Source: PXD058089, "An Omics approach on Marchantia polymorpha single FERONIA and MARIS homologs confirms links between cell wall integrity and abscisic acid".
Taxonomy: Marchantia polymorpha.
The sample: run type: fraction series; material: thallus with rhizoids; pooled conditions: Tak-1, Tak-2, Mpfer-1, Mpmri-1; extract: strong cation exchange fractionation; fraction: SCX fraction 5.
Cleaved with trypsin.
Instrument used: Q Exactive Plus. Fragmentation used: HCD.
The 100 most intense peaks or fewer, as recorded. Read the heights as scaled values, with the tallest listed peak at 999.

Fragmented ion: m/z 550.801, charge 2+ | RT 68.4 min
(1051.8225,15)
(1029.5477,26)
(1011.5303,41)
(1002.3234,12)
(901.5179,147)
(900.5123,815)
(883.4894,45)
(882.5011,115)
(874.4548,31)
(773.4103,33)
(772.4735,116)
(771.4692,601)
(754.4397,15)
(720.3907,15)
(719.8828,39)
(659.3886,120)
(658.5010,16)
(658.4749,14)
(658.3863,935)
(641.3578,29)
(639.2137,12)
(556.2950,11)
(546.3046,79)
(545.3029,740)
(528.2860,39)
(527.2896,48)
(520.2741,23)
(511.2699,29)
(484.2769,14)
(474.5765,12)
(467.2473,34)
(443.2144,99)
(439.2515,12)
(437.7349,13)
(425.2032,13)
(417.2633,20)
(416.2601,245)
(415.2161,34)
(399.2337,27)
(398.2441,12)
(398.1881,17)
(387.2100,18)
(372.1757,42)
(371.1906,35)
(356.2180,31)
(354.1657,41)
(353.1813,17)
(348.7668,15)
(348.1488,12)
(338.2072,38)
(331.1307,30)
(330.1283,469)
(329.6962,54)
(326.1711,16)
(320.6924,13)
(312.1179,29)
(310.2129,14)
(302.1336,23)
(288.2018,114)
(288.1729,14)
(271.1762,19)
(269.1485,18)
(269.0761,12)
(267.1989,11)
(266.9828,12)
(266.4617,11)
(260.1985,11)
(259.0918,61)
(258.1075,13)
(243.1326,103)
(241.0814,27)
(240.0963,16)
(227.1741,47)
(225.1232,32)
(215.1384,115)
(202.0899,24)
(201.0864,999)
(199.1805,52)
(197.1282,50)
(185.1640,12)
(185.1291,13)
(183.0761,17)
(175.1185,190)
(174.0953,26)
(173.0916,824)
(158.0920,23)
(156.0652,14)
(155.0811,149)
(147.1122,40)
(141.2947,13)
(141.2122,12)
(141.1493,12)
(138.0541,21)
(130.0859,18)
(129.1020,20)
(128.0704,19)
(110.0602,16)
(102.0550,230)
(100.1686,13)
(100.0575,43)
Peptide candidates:
  AEELLEQLR [0.99]
Mods: none
Molecular formula: C47H81N13O17
Theoretical neutral mass: 1099.5873 Da
Cleavages seen: 8 of 8
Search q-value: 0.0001
Protein: oligopeptidase A (AXG93_4079s1310, A0A176VT97)
Residues: 419-427
Precursor neutral mass: 1099.587 Da
Identified fragments: 201.09 b2 | 658.39 y5 | 173.09 a2 | 900.51 y7 | 545.30 y4 | 771.47 y6 | 330.13 b3 | 416.26 y3 | 102.06 imm. E | 175.12 y1 | 901.52 y7 13C | 659.39 y5 13C | 772.47 y6 13C | 882.50 y7-H2O | 215.14 EL-CO internal | 288.20 y2 | 243.13 EL internal | 443.21 b4 | 546.30 y4 13C | 259.09 EE internal | 329.70 y5^2+ | 199.18 LL-CO internal | 527.29 y4-H2O | 227.17 LL internal | 883.49 y7-NH3 | 372.18 EEL internal | 354.17 EEL-H2O internal | 338.21 ELL-H2O internal | 371.19 LEQ internal | 415.22 a4 | 225.12 EL-H2O internal | 356.22 ELL internal | 331.13 b3 13C | 312.12 b3-H2O | 641.36 y5-NH3 | 241.08 EE-H2O internal | 399.23 y3-NH3 | 174.10 a2 13C | 1029.55 y8 | 202.09 b2 13C | 302.13 a3 | 158.09 y1-NH3 | 417.26 y3 13C | 271.18 y2-NH3 | 353.18 LEQ-H2O internal | 183.08 b2-H2O | 240.10 EQ-H2O internal | 754.44 y6-NH3 | 484.28 LLEQ internal | 258.11 EQ internal | 320.69 y5-H2O^2+ | 425.20 b4-H2O | 556.30 b5